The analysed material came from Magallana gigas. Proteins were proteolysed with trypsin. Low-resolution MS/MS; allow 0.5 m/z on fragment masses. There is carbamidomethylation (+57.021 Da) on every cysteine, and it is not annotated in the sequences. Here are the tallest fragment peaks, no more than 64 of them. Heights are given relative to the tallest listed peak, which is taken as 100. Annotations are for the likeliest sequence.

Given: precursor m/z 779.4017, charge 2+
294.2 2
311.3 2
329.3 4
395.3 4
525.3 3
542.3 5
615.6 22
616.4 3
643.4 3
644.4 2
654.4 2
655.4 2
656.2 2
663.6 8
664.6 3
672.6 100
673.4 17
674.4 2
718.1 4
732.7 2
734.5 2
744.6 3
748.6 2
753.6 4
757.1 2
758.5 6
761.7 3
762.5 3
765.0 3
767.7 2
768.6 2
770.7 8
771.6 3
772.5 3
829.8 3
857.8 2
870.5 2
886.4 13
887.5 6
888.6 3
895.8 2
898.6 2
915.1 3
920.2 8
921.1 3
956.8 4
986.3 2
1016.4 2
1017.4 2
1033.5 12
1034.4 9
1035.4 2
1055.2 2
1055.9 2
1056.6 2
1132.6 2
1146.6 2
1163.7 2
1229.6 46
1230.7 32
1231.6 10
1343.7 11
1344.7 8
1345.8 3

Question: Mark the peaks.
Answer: 294.2: y2 +FK | 395.3: y3 +T | 542.3: y4 +F | 643.4: y5 +T | 886.4: y7 +NE | 1033.5: y8 +F | 1229.6: y10 +PV | 615.6: y10²⁺ | 1343.7: y11 +N | 672.6: y11²⁺ | 329.3: b3 +TLN | 1163.7: b10 | 311.3: b3-H2O | 654.4: b6-H2O | 655.4: b6-NH3 | 1146.6: b10-NH3 | 758.5: a7 | 770.7: precursor-H2O²⁺ | 1034.4: y8 isotope | 1230.7: y10 isotope | 1344.7: y11 isotope

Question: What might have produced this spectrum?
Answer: TLNPVFNETFTFK - 0.99

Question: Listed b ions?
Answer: b3 and b10.